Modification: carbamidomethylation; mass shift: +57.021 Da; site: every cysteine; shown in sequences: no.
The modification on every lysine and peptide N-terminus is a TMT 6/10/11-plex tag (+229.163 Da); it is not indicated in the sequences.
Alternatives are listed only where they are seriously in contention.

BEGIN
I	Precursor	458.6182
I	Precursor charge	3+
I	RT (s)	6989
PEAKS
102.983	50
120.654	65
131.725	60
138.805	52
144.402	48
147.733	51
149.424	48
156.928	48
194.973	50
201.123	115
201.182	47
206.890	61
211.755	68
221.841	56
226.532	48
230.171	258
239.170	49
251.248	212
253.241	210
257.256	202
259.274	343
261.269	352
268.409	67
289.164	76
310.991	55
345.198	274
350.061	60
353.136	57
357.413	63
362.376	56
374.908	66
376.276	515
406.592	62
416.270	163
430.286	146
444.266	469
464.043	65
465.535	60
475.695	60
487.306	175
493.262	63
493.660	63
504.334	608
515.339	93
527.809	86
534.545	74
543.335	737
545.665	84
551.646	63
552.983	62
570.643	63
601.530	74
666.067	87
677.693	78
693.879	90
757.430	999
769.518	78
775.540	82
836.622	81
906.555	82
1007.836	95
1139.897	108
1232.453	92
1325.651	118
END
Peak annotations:
230.171,whole tag
345.198,b1
376.276,y1
416.270,a2
444.266,b2
487.306,y2-NH3
504.334,y2
543.335,b3
757.430,b5
Best candidate: DVVVDIQK
Chance of being right: 98%
PTMs: only the fixed ones
Calculated mass: 1372.8332 Da
Mass error: -0.3 ppm
Bond coverage: 6 of 7
Taxon: Mytilus galloprovincialis
Observed mass: 1372.833 Da
Order not fixed by the main ion series: V4-D5

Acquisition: Sample from Mytilus galloprovincialis. Conditions of this sample: run type: fraction series; material: gills; mixed conditions: control, solvent control (acetone) and TDCPP 10 µg/L at 7 and 28 days; extract: high pH reversed-phase peptide fraction; fraction: fraction 4. The digestion used trypsin. Analysis was carried out on LTQ Orbitrap Elite.